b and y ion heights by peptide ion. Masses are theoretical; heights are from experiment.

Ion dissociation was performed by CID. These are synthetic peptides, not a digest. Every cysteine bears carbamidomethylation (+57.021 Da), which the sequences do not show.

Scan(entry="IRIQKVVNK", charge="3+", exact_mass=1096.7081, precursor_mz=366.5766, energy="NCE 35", mz=[459.29,511.34,639.43,476.31,261.16,414.77,270.19,419.29,230.15,147.11,492.82,587.39,383.28,294.20,320.22,256.17,369.75,738.50,131.08,358.23,192.14], intensity=[1.00,0.85,0.32,0.31,0.27,0.27,0.25,0.24,0.21,0.21,0.16,0.15,0.15,0.12,0.09,0.05,0.03,0.02,0.02,0.02,0.01], assignment=["y4+","b4+","b5+","b8++","y2+","y7++","b2+","b7++","y4++","y1+","y8++","y5+","b3+","y5++","b5++","b4++","b6++","b6+","y2++","y6++","b3++"])

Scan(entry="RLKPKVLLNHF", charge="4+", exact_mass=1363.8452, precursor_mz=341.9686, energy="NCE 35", mz=[270.19,484.29,417.19,400.60,418.30,316.90,323.20,165.78,166.09,530.27,279.20,398.29,312.22,531.86,303.15,361.76,322.18,265.64,403.59,241.51,199.65,209.10,604.88,643.36,290.84,435.76,354.91,474.84,248.17,495.34,623.44,742.42,548.34,600.39,133.43], intensity=[1.00,0.66,0.60,0.58,0.49,0.32,0.28,0.19,0.19,0.16,0.14,0.14,0.12,0.10,0.07,0.06,0.04,0.04,0.03,0.03,0.03,0.02,0.02,0.02,0.02,0.02,0.02,0.02,0.01,0.01,0.01,0.01,0.01,0.01,0.01], assignment=["b2+","y8++","y3+","b10+++","b7++","b8+++","y8+++","b4+++","y1+","y4+","b7+++","b3+","b5++","b9++","y2+","b6++","y5++","y4++","y10+++","b6+++","b3++","y3++","y10++","y5+","y7+++","y7++","b9+++","b8++","b4++","b4+","b5+","y6+","y9++","b10++","b3+++"])

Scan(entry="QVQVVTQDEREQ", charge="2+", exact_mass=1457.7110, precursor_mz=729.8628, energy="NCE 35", mz=[905.40,1004.46,676.29,804.35,432.22,554.33,561.26,1103.53,1231.59,656.83,455.26,1183.61,616.30,1312.65,356.19,1027.51,655.38,898.46,783.44,665.83,228.13,276.12,592.31,552.27,453.20,502.74,1330.66], intensity=[1.00,0.45,0.27,0.23,0.21,0.19,0.17,0.16,0.15,0.14,0.12,0.11,0.10,0.10,0.08,0.07,0.06,0.06,0.05,0.04,0.03,0.03,0.02,0.01,0.01,0.01,0.01], assignment=["y7+","y8+","y5+","y6+","y3+","b5+","y4+","y9+","y10+","b11++","b4+","b10+","y10++","b11+","b3+","b9+","b6+","b8+","b7+","y11++","b2+","y2+","b10++","y9++","y7++","y8++","y11+"])

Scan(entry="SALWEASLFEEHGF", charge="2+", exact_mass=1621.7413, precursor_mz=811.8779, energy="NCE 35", mz=[765.32,1036.47,965.44,618.25,1165.52,676.30,1005.50,878.40,658.32,729.34,732.84,587.28,1351.60,458.24,858.44,489.21,745.35,700.83,1134.55,360.17,1263.59,272.16,768.36,583.26,1464.68,483.22,1400.65,1457.67], intensity=[1.00,0.74,0.72,0.69,0.60,0.43,0.40,0.38,0.34,0.32,0.30,0.24,0.22,0.19,0.19,0.18,0.15,0.14,0.12,0.08,0.06,0.06,0.05,0.04,0.02,0.01,0.01,0.01], assignment=["y6+","y9+","y8+","y5+","y10+","y11++","b9+","y7+","b6+","b13++","y12++","b5+","y11+","b4+","b8+","y4+","b7+","b12++","b10+","y3+","b11+","b3+","y13++","y10++","y12+","y8++","b12+","b13+"])

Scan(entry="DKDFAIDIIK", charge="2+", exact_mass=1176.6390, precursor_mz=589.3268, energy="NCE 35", mz=[934.52,819.50,531.81,672.43,488.31,805.37,373.28,359.16,601.39,1031.54,244.13,690.35,506.22,918.46,577.26,260.20,459.73,516.27,403.19,410.25,467.77,345.68,301.20,336.72,289.13,1062.62], intensity=[1.00,0.55,0.39,0.39,0.23,0.22,0.21,0.20,0.17,0.15,0.12,0.12,0.11,0.10,0.06,0.05,0.01,0.01,0.01,0.01,0.01,0.01,0.01,0.01,0.01,0.01], assignment=["y8+","y7+","y9++","y6+","y4+","b7+","y3+","b3+","y5+","b9+","b2+","b6+","b4+","b8+","b5+","y2+","b8++","b9++","b7++","y7++","y8++","b6++","y5++","y6++","b5++","y9+"])

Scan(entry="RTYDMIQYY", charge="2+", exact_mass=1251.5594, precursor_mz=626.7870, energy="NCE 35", mz=[536.25,536.25,908.43,345.14,780.37,1071.49,473.20,454.72,667.29,586.29,182.08,390.69,421.22,717.33,832.35,995.42,258.16,334.15,1096.47], intensity=[1.00,1.00,0.86,0.48,0.36,0.27,0.18,0.15,0.09,0.05,0.04,0.03,0.01,0.01,0.01,0.01,0.01,0.01,0.01], assignment=["b4+","b8++","b7+","y2+","b6+","b8+","y3+","b7++","b5+","y4+","y1+","b6++","b3+","y5+","y6+","y7+","b2+","b5++","y8+"])

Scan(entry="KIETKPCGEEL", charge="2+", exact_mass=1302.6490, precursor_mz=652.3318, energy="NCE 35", mz=[704.29,1062.48,586.78,1175.56,600.37,933.43,832.39,371.23,1043.52,472.28,522.26,242.19,607.24,857.45,914.48,588.28,697.42,261.14,429.23,1172.56,457.74,447.21,531.74,390.19,349.22], intensity=[1.00,0.90,0.69,0.68,0.59,0.58,0.19,0.18,0.16,0.12,0.11,0.07,0.07,0.07,0.07,0.05,0.03,0.02,0.02,0.02,0.02,0.01,0.01,0.01,0.01], assignment=["y6+","y9+","b10++","y10+","b5+","y8+","y7+","b3+","b9+","b4+","b9++","b2+","y5+","b7+","b8+","y10++","b6+","y2+","b7++","b10+","b8++","y4+","y9++","y3+","b6++"])

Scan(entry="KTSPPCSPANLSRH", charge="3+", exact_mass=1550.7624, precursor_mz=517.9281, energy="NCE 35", mz=[712.34,661.82,618.30,397.72,399.21,626.34,698.85,794.43,758.35,441.23,577.29,697.37,313.67,671.32,156.08,881.46,512.29,463.72,414.23,317.18,428.21,926.44,312.18,230.15,256.65,256.15,379.68,1040.48,620.80,1138.54,1041.49,200.11,336.16,349.19,521.25,511.29,520.75,855.40,207.62,1235.59,1153.57,159.09,1240.60], intensity=[1.00,0.62,0.47,0.31,0.29,0.26,0.22,0.18,0.15,0.11,0.09,0.08,0.07,0.06,0.06,0.04,0.04,0.04,0.04,0.04,0.04,0.04,0.03,0.03,0.02,0.02,0.02,0.02,0.02,0.02,0.02,0.01,0.01,0.01,0.01,0.01,0.01,0.01,0.01,0.01,0.01,0.01,0.01], assignment=["y13++","y12++","y11++","y7++","y3+","y5+","b13++","y7+","b7+","y8++","b11++","y6+","y5++","b6+","y1+","y8+","y4+","b9++","b4+","b3+","b8++","b9+","y2+","b2+","y4++","b5++","b7++","b10+","b12++","y10+","y9+","y3++","b6++","y6++","y9++","b5+","b10++","b8+","b4++","y11+","b11+","b3++","b12+"])

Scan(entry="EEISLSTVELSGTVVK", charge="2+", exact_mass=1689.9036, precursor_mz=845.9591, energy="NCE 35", mz=[1119.63,832.48,590.35,503.32,1032.59,931.55,703.43,1319.74,1188.60,1101.57,572.29,1232.71,1245.62,446.30,716.92,659.32,988.48,1544.81,459.21,760.37,372.18,259.09,345.25,1432.83,859.44,660.37,1346.67,781.44,246.18,616.86,1445.74,466.28,560.32,1561.87], intensity=[1.00,0.98,0.53,0.46,0.43,0.39,0.31,0.26,0.22,0.18,0.16,0.16,0.14,0.10,0.10,0.09,0.09,0.08,0.07,0.07,0.07,0.05,0.05,0.05,0.05,0.04,0.03,0.03,0.02,0.01,0.01,0.01,0.01,0.01], assignment=["y11+","y8+","y6+","y5+","y10+","y9+","y7+","y13+","b11+","b10+","b5+","y12+","b12+","y4+","y14++","b6+","b9+","b15+","b4+","b7+","b3+","b2+","y3+","y14+","b8+","y13++","b13+","y15++","y2+","y12++","b14+","y9++","y11++","y15+"])

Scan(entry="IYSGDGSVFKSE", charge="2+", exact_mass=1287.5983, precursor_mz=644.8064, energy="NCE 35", mz=[1012.46,510.26,277.15,1054.52,925.43,753.38,926.43,363.19,868.40,588.26,536.24,609.32,779.36,364.19,235.09,506.73,571.28,696.36,1141.55,1175.52,593.26,680.29,421.21,463.22,377.19], intensity=[1.00,0.22,0.20,0.19,0.18,0.17,0.14,0.13,0.12,0.09,0.09,0.09,0.08,0.08,0.08,0.07,0.07,0.07,0.05,0.05,0.03,0.02,0.01,0.01,0.01], assignment=["y10+","y4+","b2+","b10+","y9+","y7+","b9+","y3+","y8+","y11++","b5+","y5+","b8+","b3+","y2+","y10++","b11++","y6+","b11+","y11+","b6+","b7+","b4+","y9++","y7++"])